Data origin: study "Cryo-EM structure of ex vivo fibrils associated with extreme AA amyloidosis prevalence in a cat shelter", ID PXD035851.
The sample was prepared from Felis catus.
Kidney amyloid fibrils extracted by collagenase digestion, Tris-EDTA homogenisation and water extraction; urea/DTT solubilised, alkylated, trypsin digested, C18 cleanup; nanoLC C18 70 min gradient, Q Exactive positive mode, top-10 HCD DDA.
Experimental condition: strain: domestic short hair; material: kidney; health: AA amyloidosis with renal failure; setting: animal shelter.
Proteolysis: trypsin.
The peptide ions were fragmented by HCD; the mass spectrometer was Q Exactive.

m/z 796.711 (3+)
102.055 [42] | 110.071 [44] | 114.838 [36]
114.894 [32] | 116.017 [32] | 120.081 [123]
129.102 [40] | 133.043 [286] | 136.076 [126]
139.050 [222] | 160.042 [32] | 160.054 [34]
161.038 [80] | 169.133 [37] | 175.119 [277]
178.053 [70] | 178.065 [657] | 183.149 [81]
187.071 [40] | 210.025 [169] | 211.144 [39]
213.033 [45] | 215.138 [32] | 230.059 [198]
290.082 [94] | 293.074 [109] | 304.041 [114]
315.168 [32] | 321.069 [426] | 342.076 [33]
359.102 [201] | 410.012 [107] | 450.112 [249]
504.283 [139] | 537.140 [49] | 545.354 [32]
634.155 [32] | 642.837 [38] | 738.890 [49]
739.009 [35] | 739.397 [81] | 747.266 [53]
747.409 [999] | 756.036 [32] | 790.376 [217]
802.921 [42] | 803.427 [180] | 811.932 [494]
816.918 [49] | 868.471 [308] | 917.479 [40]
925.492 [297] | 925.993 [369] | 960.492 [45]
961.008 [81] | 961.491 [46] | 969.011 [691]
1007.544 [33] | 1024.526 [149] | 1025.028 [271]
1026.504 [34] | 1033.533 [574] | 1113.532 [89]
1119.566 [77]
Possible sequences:
* C[Carbamidomethyl]C[Carbamidomethyl]ESNLEPLFEGYIETLRR with an M+2 precursor, probability 99%
Modified residues: carbamidomethylation on C1 and carbamidomethylation on C2
Formula: C102H160N28O34S2
Calculated mass: 2385.1093 Da
Cleavages seen: 10 of 18
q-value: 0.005
Neutral mass: 2387.111 Da (M+2 peak)
Residues the ladder does not order: P8-E11, G12-E15, T16-R18
Annotated peaks: 175.119 is y1 | 545.354 is y4 | 504.283 is y8^2+ | 747.409 is y12^2+ | 811.932 is y13^2+ | 868.471 is y14^2+ | 925.492 is y15^2+ | 969.011 is y16^2+ | 1033.533 is y17^2+ | 1113.532 is y18^2+ | 321.069 is b2 | 450.112 is b3 | 537.140 is b4 | 1119.566 is y9-NH3 | 738.890 is y12-NH3^2+ | 802.921 is y13-H2O^2+ | 803.427 is y13-NH3^2+ | 960.492 is y16-NH3^2+ | 1024.526 is y17-H2O^2+ | 1025.028 is y17-NH3^2+ | 634.155 is b5-NH3 | 133.043 is a1 | 293.074 is a2 | 790.376 is p-NH3^3+ | 183.149 is internal PL-CO | 187.071 is internal EG | 211.144 is internal PL | 215.138 is internal TL | 290.082 is internal C[Carbamidomethyl]E | 315.168 is internal SNL | 102.055 is imm. E | 120.081 is imm. F | 136.076 is imm. Y | 739.397 is y12-NH3^2+ isotope | 925.993 is y15^2+ isotope